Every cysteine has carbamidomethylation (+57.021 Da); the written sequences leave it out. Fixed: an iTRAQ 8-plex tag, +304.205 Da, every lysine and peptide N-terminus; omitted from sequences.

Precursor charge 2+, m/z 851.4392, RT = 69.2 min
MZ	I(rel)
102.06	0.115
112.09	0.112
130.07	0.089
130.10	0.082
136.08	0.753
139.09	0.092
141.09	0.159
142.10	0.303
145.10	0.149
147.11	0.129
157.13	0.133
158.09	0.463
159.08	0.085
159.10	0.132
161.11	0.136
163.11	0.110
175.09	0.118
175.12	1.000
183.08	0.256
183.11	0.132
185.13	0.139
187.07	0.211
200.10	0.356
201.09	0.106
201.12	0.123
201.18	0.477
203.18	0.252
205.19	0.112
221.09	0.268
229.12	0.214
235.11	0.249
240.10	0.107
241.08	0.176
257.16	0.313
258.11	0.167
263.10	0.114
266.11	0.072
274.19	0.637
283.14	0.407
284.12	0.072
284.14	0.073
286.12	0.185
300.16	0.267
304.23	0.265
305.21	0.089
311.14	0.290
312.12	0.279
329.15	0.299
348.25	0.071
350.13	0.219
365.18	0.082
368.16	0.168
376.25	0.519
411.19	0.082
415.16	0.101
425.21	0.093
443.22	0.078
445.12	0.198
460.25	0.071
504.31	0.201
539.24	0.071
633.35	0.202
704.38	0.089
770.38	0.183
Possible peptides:
1. AQEALDFYGEVR | 99%
Modifications: only the fixed ones
Formula: C69[13C]7H116N19[15N]O24
Backbone bonds with an ion: 8 of 11
Protein match: Phosphatidylinositol 3,4,5-trisphosphate 3-phosphatase and dual-specificity protein phosphatase PTEN (Pten, O54857)
Position in protein: 148-159
Neutral mass: 1700.864 Da
Order taken from the database: L5-D6, F7-Y8, G9-E10
Interpreted peaks: 175.12 (y1); 136.08 (imm(Y)); 274.19 (y2); 376.25 (b1); 158.09 (y1-NH3); 257.16 (y2-NH3); 329.15 (int QEA); 311.14 (int QEA-H2O); 300.16 (int ALD); 350.13 (int YGE); 633.35 (b3); 504.31 (b2); 770.38 (y6); 368.16 (int FYG); 102.06 (imm(E)); 112.09 (imm(R-NH3)); 704.38 (b4); 305.21 (tag ion); 460.25 (y4); 539.24 (int LDFY); 348.25 (a1)

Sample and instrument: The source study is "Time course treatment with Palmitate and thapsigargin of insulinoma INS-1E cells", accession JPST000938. The biological source of the sample is Rattus rattus. Experimental condition: material: INS-1E insulinoma cells; strain: INS-1E. Protease for the digest: trypsin. The fragmentation method was HCD, and the measurements were made on LTQ Orbitrap Velos.